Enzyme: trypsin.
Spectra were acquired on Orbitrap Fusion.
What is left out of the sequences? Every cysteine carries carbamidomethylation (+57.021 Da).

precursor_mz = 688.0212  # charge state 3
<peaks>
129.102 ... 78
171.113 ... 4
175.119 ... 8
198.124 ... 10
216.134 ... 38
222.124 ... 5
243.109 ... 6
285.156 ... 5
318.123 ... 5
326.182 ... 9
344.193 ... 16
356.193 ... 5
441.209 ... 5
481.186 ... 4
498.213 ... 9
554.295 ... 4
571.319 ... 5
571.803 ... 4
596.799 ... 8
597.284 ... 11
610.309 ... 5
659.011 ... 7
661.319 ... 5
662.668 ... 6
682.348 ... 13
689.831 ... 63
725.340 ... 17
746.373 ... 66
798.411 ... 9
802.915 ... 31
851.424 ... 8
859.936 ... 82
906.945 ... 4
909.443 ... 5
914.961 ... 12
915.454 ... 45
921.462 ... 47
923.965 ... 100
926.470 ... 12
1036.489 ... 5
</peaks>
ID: SKQNLIGERDPVQVYCR - 99%
Modified residues: only the fixed ones
Formula: C87H144N28O28S
Bond coverage: 14 of 16
Precursor neutral mass: 2061.042 Da
Stretches of unproven order: P11-V12, Y15-C16
What each peak is:
mz,ion
171.113,int IG
175.119,y_1+
198.124,b_2-H2O+
216.134,b_2+
243.109,int QN
318.123,y_2-NH3+
326.182,b_3-H2O+
344.193,b_3+
356.193,int QNL
441.209,b_4-NH3+
481.186,y_3-NH3+
498.213,y_3+
554.295,b_5-NH3+
571.319,b_5+
596.799,y_9++
597.284,y_4+
659.011,y_16+++
661.319,y_10++
682.348,parent-NH3+++
689.831,y_11++
725.340,y_5+
746.373,y_12++
802.915,y_13++
851.424,y_14-NH3++
859.936,y_14++
914.961,y_15-H2O++
915.454,y_15-NH3++
921.462,y_7+
923.965,y_15++
1036.489,y_8+